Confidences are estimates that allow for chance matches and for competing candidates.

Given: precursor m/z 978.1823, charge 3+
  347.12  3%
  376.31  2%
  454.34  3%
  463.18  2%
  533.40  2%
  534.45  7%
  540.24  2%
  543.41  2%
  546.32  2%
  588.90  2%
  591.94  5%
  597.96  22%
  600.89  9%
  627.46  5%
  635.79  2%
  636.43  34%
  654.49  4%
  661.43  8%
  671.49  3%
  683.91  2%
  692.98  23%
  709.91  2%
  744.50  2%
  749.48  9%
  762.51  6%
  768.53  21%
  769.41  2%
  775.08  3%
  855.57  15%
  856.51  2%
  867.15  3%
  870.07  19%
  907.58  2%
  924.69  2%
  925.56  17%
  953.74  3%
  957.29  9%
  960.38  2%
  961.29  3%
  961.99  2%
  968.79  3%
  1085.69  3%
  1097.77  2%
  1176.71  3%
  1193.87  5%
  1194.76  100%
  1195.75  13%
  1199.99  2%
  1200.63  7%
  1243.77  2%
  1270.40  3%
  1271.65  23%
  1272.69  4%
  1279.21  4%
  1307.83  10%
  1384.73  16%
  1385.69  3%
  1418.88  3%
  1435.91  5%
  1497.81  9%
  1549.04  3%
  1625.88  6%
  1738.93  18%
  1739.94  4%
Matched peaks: y1+ +K[+229.1629] = 376.31 | y3+ +SA = 534.45 | y4+ +H = 671.49 | y5+ +P = 768.53 | y6+ +S = 855.57 | y7+ +L = 968.79 | y8+ +E = 1097.77 | y9+ +P = 1194.76 | y9++ = 597.96 | y10+ +I = 1307.83 | y11+ +Q = 1435.91 | y12+ +L = 1549.04 | y12++ = 775.08 | y14++ +AI = 867.15 | b3+ +[+229.1629]-ATM = 533.40 | b4+ +Q = 661.43 | b5+ +T = 762.51 | b6+ +Y = 925.56 | b7+ +C[+57.0215] = 1085.69 | b8++ +D = 600.89 | b9+ +A = 1271.65 | b9++ = 636.43 | b10+ +I = 1384.73 | b10++ = 692.98 | b11+ +L = 1497.81 | b11++ = 749.48 | b12+ +Q = 1625.88 | b13+ +I = 1738.93 | b13++ = 870.07 | b21++ = 1279.21 | y9-H2O+ = 1176.71 | y11-NH3+ = 1418.88 | b5-H2O+ = 744.50 | b6-H2O+ = 907.58 | b21-H2O++ = 1270.40 | y5+ 13C = 769.41 | y6+ 13C = 856.51 | y9+ 13C = 1195.75 | b9+ 13C = 1272.69 | b10+ 13C = 1385.69 | b13+ 13C = 1739.94
ID: [+229.1629]-ATMQTYC[+57.0215]DAILQIPELSPHSAK[+229.1629]
Estimated probability: 0.99
Modified residues: a TMT 6/10/11-plex tag on the N-terminus, carbamidomethylation on C7 and a TMT 6/10/11-plex tag on K22
Calculated monoisotopic mass: 2931.5240 Da
Explained intensity: 86%
Bonds covered: 18 of 21
Measured neutral mass: 2931.525 Da
Residues whose order the peaks leave open: A1-M3, S20-A21

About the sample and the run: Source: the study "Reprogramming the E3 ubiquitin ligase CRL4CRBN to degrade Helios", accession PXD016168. This sample is of Homo sapiens origin. Proteins were subjected to digestion with trypsin. The mass spectrometer used was Orbitrap Fusion Lumos, with CID as the fragmentation method. MS2 resolution: low (0.5 m/z tolerance).